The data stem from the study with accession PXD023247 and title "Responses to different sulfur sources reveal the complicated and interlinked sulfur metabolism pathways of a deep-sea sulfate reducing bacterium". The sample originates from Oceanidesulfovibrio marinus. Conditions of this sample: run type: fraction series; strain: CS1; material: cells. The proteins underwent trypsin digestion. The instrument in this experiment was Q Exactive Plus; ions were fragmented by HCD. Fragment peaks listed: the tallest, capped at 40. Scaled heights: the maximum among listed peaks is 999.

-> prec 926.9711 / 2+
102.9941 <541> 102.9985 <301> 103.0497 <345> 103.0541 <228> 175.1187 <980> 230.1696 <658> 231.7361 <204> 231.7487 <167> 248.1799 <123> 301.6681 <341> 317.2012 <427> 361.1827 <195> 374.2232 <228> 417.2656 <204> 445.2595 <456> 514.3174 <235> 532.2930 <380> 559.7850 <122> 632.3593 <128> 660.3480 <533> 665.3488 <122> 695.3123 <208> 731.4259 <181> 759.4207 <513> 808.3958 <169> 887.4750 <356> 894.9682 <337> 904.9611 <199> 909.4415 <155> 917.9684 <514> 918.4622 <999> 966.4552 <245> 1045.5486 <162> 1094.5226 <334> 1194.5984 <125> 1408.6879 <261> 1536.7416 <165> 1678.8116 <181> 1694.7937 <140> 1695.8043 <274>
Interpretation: (tmt)-SGASQVQGTINGYGER
Confidence: secure
Mods: a TMT 6/10/11-plex tag on the N-terminus
Elemental formula: C74[13C]4H126N23[15N]O28
Calculated mass: 1851.9278 Da
Share of listed intensity explained: 69%
Bond coverage: 12 of 15
Residues whose order the peaks leave open: N11-Y13, G14-E15
Explained peaks: y1 +R (175.1187); y3 +GE (361.1827); y6 +NGY (695.3123); y7 +I (808.3958); y8 +T (909.4415); y9 +G (966.4552); y10 +Q (1094.5226); y13 +SQV (1408.6879); y15 +GA (1536.7416); b1 +(tmt)-S (317.2012); b2 +G (374.2232); b3 +A (445.2595); b4 +S (532.2930); b5 +Q (660.3480); b6 +V (759.4207); b7 +Q (887.4750); b9 +GT (1045.5486); b15 (1678.8116); a3 (417.2656); a5 (632.3593); a6 (731.4259); precursor-H2O++ (917.9684); precursor-NH3++ (918.4622); tag ion (230.1696)